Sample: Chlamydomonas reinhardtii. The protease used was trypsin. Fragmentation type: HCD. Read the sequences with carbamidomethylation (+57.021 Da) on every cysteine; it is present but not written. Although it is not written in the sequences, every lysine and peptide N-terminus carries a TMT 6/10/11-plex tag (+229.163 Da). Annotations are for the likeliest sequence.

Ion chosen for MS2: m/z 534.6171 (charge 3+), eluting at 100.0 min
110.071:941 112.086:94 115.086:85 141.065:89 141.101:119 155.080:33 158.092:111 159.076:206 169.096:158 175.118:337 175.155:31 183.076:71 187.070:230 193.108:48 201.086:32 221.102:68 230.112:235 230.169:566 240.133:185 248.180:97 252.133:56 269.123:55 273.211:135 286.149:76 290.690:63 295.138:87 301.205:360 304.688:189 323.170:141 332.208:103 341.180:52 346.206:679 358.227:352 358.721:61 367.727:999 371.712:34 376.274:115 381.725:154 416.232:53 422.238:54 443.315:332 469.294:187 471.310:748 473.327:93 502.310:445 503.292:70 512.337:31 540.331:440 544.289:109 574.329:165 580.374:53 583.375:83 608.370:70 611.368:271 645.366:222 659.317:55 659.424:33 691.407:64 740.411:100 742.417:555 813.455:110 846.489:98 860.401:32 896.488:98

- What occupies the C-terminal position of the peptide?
  Arginine, i.e. R.

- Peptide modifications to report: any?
  Reportable modification: yes; phosphorylation on T5.

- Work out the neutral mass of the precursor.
  The value is 1600.829 Da, the product of (m/z − 1.00728) and 3.

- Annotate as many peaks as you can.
  immonium H = 110.07 | b3 = 471.31 | b5-H3PO4++ = 346.21 | whole tag = 230.17 | y7 = 742.42 | b1 = 301.21 | b2 = 358.23 | y1 = 175.12 | a3 = 443.32 | y6 = 645.37 | b4++ = 304.69 | int(APA) = 240.13 | y5 = 574.33 | int(AP) = 169.10 | b6-H3PO4++ = 381.73 | a1 = 273.21 | int(AP-CO) = 141.10 | y1-NH3 = 158.09 | y8 = 813.46 | y9-H3PO4 = 896.49 | immonium R-NH3 = 112.09 | y2-NH3 = 286.15 | b4 = 608.37 | y4 = 503.29 | b5-H3PO4 = 691.41 | a4 = 580.37 | int(PAAT) = 341.18 | y7++ = 371.71

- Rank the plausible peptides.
  AGLHT[+79.9663]APAATVQR
Assignment confidence: confident, 99%
Lower-ranked matches: -

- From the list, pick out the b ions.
  b1, b2, b3 and b4.

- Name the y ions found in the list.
  y1, y4, y5, y6, y7 and y8.

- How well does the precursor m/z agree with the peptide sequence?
  Referenced to the computed m/z of 534.6169, the error is +0.3 ppm.